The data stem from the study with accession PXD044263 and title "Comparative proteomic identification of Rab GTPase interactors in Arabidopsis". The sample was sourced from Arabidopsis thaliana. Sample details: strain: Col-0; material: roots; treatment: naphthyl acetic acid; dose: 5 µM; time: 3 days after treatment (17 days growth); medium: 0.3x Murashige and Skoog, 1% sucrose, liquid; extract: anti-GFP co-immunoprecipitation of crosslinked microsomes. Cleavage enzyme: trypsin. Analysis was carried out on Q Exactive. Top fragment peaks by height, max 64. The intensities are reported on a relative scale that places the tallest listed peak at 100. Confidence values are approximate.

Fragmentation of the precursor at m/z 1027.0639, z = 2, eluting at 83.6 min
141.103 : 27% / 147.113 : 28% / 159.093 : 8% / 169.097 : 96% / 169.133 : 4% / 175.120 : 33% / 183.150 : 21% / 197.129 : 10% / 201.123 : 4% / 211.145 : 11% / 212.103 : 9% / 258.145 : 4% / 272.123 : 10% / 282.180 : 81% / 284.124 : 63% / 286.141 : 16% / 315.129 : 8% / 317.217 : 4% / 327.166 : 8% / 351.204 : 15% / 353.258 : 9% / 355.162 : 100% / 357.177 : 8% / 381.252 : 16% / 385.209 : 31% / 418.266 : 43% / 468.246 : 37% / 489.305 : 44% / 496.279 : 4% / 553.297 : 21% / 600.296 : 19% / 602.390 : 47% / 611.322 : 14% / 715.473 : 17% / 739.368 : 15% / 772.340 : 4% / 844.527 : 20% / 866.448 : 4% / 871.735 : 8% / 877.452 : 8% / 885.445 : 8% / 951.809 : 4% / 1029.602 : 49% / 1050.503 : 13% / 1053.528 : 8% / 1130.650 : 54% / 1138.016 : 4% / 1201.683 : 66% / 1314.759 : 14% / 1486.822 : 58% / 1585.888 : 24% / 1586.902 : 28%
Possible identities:
1) DAPALVD(cam)LATGQEILATGIK, probability 90%
PTMs: carbamidomethylation on D7
Chemical formula: C90H153N23O31
Calculated mass: 2052.1103 Da
Explained intensity: 83%
Bond coverage: 15 of 19
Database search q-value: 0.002
Annotated peaks: 141.103 [int. AP-CO]; 147.113 [y1]; 169.097 [int. AP]; 258.145 [int. D(cam)L-CO]; 272.123 [int. VD(cam)]; 282.180 [int. PAL]; 284.124 [b3]; 286.141 [int. D(cam)L]; 315.129 [int. GQE]; 317.217 [y3]; 327.166 [a4]; 355.162 [b4]; 357.177 [int. D(cam)LA]; 381.252 [int. PALV]; 385.209 [int. LVD(cam)]; 418.266 [y4]; 468.246 [b5]; 489.305 [y5]; 553.297 [int. PALVD(cam)]; 602.390 [y6]; 715.473 [y7]; 739.368 [b7]; 844.527 [y8]; 1029.602 [y10]; 1130.650 [y11]; 1201.683 [y12]; 1314.759 [y13]; 1486.822 [y14]; 1585.888 [y15]; 1586.902 [y15 M+1]